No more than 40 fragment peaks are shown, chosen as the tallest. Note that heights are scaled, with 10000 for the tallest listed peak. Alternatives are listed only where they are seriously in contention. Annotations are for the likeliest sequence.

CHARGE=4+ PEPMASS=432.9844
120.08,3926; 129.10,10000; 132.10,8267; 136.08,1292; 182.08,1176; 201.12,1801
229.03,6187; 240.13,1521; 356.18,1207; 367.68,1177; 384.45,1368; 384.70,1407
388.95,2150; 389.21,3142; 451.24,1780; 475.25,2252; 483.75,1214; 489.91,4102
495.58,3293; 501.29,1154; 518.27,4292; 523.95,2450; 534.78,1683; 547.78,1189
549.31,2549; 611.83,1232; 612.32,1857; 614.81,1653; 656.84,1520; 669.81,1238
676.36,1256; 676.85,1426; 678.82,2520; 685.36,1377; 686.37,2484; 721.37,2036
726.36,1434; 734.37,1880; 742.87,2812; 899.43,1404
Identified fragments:
132.10,y1 +L
451.24,y7²⁺
547.78,b9²⁺
611.83,b10²⁺ +K
685.36,b11²⁺ +F
742.87,b12²⁺ +D
495.58,b12³⁺
240.13,b2-H2O
676.36,b11-H2O²⁺
676.85,b11-NH3²⁺
734.37,b12-NH3²⁺
120.08,Imm-F
Assignment: KEAEKELHEKFDLL (good, 90%)
Modified residues: none
Elemental formula: C78H125N19O25
Monoisotopic mass: 1727.9094 Da
Error: -0.5 ppm
Explained intensity: 31%
Bond coverage: 6 of 13
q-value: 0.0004
Protein's organism: Homo sapiens
Stretches of unproven order: K1-L7, H8-E9

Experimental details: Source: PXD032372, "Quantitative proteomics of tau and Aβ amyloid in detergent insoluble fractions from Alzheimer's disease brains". Sample organism: Homo sapiens. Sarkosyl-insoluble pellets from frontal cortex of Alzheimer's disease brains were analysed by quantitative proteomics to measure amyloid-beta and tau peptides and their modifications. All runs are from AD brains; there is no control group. Sample details: material: frontal cortex; clinical group: Alzheimer's disease. Cleavage enzyme: Lys-N. Instrument: Orbitrap Eclipse; fragmentation: HCD.